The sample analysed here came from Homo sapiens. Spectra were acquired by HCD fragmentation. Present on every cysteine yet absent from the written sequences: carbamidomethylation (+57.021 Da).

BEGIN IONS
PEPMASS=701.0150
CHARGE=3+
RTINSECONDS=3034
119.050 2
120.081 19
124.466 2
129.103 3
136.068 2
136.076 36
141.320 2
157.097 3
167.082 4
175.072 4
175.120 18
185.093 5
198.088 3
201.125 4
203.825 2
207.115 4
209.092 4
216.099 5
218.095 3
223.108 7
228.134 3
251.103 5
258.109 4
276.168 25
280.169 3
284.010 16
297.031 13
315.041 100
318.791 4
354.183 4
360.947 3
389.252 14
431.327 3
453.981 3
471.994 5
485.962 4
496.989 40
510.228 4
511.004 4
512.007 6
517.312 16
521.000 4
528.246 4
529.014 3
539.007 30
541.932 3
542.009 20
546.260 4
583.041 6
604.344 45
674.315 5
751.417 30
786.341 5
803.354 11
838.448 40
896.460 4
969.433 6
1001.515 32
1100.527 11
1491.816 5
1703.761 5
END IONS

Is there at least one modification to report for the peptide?
Yes. On the peptide: deamidation on Q8.

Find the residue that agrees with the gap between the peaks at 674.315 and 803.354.
That is a gap of 129.039, so it matches glutamine (Q) with deamidation (residue mass 129.043).

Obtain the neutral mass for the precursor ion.
2100.023 Da, calculated as (m/z − 1.00728) × 3.

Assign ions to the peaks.
* 175.120 = y1
* 276.168 = y2
* 389.252 = y3
* 517.312 = y4
* 604.344 = y5
* 751.417 = y6
* 838.448 = y7
* 1001.515 = y8
* 175.072 = b2
* 546.260 = b6
* 674.315 = b7
* 803.354 = b8
* 1100.527 = b11
* 528.246 = b6-H2O
* 969.433 = b10-H2O
* 129.103 = GV-CO internal
* 157.097 = GV internal
* 167.082 = PS-H2O internal
* 185.093 = PS internal
* 198.088 = SQ-H2O internal
* 201.125 = SI internal
* 216.099 = SQ internal
* 223.108 = YS-CO internal
* 228.134 = VQ internal
* 251.103 = YS internal
* 258.109 = QQ(+0.98) internal
* 120.081 = immonium F
* 136.076 = immonium Y

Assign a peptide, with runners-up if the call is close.
SSSQGVQQ(+0.98)PSIYSFSQITR
Reliability: 95%

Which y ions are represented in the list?
y1, y2, y3, y4, y5, y6, y7 and y8.

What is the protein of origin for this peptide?
Dual specificity protein phosphatase 21 (DUSP21, Q9H596), residues 9 to 27.

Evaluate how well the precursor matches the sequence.
Calculation gives m/z 701.0114, hence an error of +5.1 ppm.